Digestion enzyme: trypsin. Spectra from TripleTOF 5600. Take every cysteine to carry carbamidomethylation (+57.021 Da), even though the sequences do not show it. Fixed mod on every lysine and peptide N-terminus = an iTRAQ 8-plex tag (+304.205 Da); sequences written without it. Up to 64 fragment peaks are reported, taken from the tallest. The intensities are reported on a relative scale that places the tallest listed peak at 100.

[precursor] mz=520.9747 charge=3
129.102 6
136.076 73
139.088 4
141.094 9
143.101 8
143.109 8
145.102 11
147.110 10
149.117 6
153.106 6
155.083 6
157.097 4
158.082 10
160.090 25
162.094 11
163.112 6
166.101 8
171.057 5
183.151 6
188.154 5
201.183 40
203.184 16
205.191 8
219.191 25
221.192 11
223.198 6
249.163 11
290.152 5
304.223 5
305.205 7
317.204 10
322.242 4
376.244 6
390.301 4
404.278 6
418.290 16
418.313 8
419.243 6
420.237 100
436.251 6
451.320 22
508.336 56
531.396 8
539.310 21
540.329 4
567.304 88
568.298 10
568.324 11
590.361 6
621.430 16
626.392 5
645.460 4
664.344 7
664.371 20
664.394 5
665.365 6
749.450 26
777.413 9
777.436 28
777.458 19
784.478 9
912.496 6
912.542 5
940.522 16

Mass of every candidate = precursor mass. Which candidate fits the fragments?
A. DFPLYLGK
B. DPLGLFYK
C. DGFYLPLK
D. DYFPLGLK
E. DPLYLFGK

A, namely DFPLYLGK.

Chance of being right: 0.99
Explained peaks: {"b1+": 420.237, "b2+": 567.304, "imm(Y)": 136.076, "y2+": 508.336, "b4+": 777.436, "a4+": 749.450, "y1+": 451.320, "a2+": 539.310, "b3+": 664.371, "y3+": 621.430, "b5+": 940.522, "y4+": 784.478}